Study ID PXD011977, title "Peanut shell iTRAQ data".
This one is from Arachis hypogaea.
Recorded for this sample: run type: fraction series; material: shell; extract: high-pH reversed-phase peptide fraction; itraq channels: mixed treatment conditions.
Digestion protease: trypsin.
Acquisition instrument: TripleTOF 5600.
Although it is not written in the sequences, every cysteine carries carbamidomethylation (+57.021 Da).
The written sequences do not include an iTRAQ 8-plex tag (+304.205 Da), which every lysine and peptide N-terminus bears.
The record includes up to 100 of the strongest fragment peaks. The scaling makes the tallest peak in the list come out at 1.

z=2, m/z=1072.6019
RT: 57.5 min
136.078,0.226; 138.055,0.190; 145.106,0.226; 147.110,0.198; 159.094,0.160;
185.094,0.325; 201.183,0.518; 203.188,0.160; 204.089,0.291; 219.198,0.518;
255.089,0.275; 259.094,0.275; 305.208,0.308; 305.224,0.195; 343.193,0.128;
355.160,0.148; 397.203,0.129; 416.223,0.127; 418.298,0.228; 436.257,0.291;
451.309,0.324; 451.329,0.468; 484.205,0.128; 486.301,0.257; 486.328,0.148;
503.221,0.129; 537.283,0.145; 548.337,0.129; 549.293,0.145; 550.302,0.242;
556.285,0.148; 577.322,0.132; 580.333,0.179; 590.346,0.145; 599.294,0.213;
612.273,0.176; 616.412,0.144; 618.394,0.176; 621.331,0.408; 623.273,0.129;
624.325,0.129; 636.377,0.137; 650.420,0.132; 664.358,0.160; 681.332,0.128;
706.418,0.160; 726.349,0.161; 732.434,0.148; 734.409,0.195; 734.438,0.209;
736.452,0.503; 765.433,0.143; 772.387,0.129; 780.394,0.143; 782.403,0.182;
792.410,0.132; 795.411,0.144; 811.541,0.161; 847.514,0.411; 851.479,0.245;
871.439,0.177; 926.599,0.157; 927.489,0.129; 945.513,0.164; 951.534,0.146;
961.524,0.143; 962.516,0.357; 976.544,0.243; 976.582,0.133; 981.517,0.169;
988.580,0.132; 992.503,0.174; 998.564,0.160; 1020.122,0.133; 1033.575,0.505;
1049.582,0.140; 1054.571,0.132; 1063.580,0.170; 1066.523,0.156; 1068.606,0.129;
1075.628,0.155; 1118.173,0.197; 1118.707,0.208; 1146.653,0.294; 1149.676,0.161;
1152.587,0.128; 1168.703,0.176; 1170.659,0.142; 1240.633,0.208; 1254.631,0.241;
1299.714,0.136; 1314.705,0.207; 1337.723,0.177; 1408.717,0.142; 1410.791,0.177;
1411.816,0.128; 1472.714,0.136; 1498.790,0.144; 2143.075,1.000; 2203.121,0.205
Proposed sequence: MNALLEGLFDGVEK
Match confidence: very strong
Monoisotopic mass: 2143.1809 Da | Error: +3.9 ppm | Cleavages seen: 10 of 13 | Precursor neutral mass: 2143.189 Da
Marked peaks: b7 1033.575; y4 736.452; b5 847.514; b3 621.331; b8 1146.653; b1 436.257; y5 851.479; b6 976.544; b2 550.302; b4 734.409; y10 1410.791; precursor-H2O++ 1063.580; y6-NH3 981.517; y6 998.564; b10 1408.717